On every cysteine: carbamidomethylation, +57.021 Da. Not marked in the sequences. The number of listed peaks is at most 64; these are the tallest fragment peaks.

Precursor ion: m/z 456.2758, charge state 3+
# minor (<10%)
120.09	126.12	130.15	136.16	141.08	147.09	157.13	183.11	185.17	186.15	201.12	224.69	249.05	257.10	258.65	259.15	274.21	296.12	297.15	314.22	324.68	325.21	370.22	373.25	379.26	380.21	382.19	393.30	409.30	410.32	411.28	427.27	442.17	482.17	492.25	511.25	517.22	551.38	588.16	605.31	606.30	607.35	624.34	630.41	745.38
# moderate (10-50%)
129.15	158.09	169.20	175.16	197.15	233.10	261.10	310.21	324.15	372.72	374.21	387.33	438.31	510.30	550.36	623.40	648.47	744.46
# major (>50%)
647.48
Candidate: NAKPVLPPYLVR
Estimated probability: 99%
Molecular formula: C65H107N17O15 | Precursor mass error: -5.6 ppm | Matched intensity: 58% | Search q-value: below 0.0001 | Source protein: Glutathione-disulfide reductase (AB1Y20_002319, A0AB34JAR2) | Location: 487-498 | Precursor neutral mass: 1365.806 Da
Interpreted peaks:
647.48 y5
623.40 b6
510.30 b5
744.46 y6
550.36 y4
648.47 y5+i
175.16 y1
324.15 y5²⁺
372.72 y6²⁺
387.33 y3
158.09 a2 or y1-NH3
136.16 Y immonium
745.38 y6+i
186.15 b2
411.28 b4
314.22 b3
624.34 b6+i
274.21 y2
630.41 y5-NH3
551.38 y4+i
511.25 b5+i
370.22 y3-NH3
409.30 b8²⁺
157.13 y1-H2O

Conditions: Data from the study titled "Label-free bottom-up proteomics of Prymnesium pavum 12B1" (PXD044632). The sample under study is from Prymnesium parvum. Sample conditions: strain: 12B1; material: lyophilized cell pellet; extract: tryptic peptides (urea/SDS lysate). The protease here was trypsin. The instrument was Orbitrap Fusion, and the fragmentation method was HCD. Low-resolution MS/MS; allow 0.5 m/z on fragment masses.